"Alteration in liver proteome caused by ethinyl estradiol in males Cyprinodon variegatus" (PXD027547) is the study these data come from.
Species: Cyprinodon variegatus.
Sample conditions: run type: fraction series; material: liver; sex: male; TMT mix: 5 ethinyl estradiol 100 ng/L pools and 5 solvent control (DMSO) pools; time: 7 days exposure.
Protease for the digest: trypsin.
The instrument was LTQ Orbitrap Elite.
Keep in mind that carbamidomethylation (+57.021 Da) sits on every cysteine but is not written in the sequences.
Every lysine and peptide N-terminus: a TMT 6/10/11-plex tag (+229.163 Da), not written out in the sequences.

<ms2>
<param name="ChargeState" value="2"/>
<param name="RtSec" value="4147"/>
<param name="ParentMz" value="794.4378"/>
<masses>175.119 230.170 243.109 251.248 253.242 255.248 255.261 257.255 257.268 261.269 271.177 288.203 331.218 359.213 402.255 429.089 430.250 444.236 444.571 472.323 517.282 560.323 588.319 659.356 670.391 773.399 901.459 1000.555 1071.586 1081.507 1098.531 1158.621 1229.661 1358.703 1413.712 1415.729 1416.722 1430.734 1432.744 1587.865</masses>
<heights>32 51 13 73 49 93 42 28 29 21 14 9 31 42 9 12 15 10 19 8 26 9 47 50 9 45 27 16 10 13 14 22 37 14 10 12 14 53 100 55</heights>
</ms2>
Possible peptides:
1. EASAANQNTALIR - 99%
Modified residues: only the fixed ones
Elemental formula: C63[13C]4H115N20[15N]O23
Calculated mass: 1586.8579 Da
Bonds covered: 10 of 12
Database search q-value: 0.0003
Explained peaks: 175.119 [y1] | 230.170 [tag ion] | 271.177 [y2-NH3] | 288.203 [y2] | 331.218 [a1] | 359.213 [b1] | 402.255 [a2] | 430.250 [b2] | 472.323 [y4] | 517.282 [b3] | 560.323 [a4] | 588.319 [b4] | 659.356 [b5] | 670.391 [y6-NH3] | 773.399 [b6] | 901.459 [b7] | 1000.555 [y9] | 1071.586 [y10] | 1098.531 [b9-H2O] | 1158.621 [y11] | 1229.661 [y12] | 1587.865 [precursor]